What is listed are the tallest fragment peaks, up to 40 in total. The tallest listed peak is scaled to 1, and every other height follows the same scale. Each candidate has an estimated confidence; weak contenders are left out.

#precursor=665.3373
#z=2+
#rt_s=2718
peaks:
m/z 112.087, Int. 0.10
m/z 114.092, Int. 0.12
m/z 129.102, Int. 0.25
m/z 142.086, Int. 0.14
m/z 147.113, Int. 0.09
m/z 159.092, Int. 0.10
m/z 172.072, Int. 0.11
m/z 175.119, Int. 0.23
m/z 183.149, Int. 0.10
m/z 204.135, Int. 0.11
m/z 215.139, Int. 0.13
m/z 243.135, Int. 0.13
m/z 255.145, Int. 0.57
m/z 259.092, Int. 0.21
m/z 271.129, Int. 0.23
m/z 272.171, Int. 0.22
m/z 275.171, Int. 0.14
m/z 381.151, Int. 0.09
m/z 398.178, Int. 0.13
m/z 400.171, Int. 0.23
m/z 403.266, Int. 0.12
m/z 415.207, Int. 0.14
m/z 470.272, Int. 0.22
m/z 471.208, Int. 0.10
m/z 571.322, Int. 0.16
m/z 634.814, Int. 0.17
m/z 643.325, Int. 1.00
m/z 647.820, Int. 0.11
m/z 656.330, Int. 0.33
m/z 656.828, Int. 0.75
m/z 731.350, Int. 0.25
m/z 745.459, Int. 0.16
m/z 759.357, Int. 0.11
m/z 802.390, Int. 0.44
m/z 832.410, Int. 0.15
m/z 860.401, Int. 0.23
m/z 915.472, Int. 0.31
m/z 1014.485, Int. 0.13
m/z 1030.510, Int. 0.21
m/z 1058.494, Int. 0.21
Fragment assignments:
| m/z | ion |
|---|---|
| 175.119 | y1 |
| 272.171 | y2 |
| 470.272 | y4 |
| 571.322 | y5 |
| 731.350 | y6 |
| 802.390 | y7 |
| 915.472 | y8 |
| 172.072 | b2 |
| 415.207 | b4 |
| 759.357 | b7 |
| 860.401 | b8 |
| 1058.494 | b10 |
| 255.145 | y2-NH3 |
| 398.178 | b4-NH3 |
| 832.410 | a8 |
| 1030.510 | a10 |
| 656.330 | prec-H2O++ |
| 656.828 | prec-NH3++ |
| 112.087 | Imm-R-NH3 |
Rank 1: NGSRLAC(cam)TPTPR
How sure: 0.99
Other possibilities: none
Modifications: carbamidomethylation on C7; Calculated monoisotopic mass: 1328.6619 Da; Precursor error: -1.4 ppm; Explained intensity: 56%; Bond coverage: 8 of 11

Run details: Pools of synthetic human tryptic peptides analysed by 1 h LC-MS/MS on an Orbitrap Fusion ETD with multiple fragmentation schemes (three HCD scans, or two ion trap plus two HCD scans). Sample conditions: run type: standard. Fragmentation by HCD. No biological sample was used; the peptides were synthesised.